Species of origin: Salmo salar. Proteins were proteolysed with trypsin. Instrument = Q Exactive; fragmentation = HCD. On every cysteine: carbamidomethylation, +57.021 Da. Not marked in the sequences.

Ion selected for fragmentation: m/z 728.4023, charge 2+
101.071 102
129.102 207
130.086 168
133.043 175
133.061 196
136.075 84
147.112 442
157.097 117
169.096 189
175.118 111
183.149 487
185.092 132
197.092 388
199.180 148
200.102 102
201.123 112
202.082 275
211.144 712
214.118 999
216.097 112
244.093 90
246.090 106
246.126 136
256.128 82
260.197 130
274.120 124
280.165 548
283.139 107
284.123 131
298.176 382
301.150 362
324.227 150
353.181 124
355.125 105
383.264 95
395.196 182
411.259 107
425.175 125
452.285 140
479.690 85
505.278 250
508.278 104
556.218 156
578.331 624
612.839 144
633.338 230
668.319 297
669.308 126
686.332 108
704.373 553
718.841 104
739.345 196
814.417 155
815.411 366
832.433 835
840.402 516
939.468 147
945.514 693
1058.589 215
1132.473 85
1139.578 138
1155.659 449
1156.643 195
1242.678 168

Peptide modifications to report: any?
None to report.

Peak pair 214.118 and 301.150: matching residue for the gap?
The gap equals 87.032 and corresponds to serine (S), which has a residue mass of 87.032.

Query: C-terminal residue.
Lysine, written K.

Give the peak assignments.
147.112: y1 | 260.197: y2 | 505.278: y4 | 633.338: y5 | 704.373: y6 | 832.433: y7 | 945.514: y8 | 1058.589: y9 | 1155.659: y10 | 578.331: y10^2+ | 1242.678: y11 | 214.118: b2 | 301.150: b3 | 129.102: y1-H2O | 130.086: y1-NH3 | 815.411: y7-NH3 | 612.839: y11-H2O^2+ | 197.092: b2-NH3 | 283.139: b3-H2O | 284.123: b3-NH3 | 157.097: int(SP-CO) | 183.149: int(PL-CO) | 185.092: int(SP) | 200.102: int(QA) | 202.082: int(NS) | 211.144: int(PL) | 246.090: int(NM) | 280.165: int(SPL-H2O) | 298.176: int(SPL) | 324.227: int(PLI) | 411.259: int(SPLI) | 452.285: int(PLIQ) | 101.071: imm Q

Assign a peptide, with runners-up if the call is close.
VNSPLIQAQNMIK
Confidence: secure, 99%